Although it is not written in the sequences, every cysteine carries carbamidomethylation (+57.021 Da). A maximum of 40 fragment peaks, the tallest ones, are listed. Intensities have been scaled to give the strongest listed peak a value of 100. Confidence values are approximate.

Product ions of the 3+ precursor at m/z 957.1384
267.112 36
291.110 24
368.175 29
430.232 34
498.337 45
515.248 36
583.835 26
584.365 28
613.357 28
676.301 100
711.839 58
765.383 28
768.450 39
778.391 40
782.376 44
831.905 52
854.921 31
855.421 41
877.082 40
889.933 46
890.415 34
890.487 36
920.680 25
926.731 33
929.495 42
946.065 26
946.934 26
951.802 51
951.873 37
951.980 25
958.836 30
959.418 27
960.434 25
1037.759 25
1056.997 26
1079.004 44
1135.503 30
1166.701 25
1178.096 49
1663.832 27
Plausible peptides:
1. IQGSEHLYNDHGVIVDYNTTDPLIR (0.90)
Chemical formula: C126H193N35O42
Intensity explained: 29%
Cleavages seen: 8 of 24
Protein match: Tensin-3 (TNS3, Q68CZ2)
Order not fixed by the main ion series: I1-E5, H6-L7, Y8-G12, V13-I14, D16-Y17, N18-T20, P22-R25
Explained peaks: 498.34 [y4], 613.36 [y5], 929.50 [y8], 1178.10 [y20 2+], 515.25 [b5], 765.38 [b7], 676.30 [b12 2+], 782.38 [b14 2+], 831.91 [b15 2+]

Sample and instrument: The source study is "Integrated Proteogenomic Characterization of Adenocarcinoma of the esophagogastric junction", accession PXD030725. Organism of origin: Homo sapiens. Recorded for this sample: material: esophagogastric junction tissue. enzyme=trypsin. The mass spectrometer was autoflex.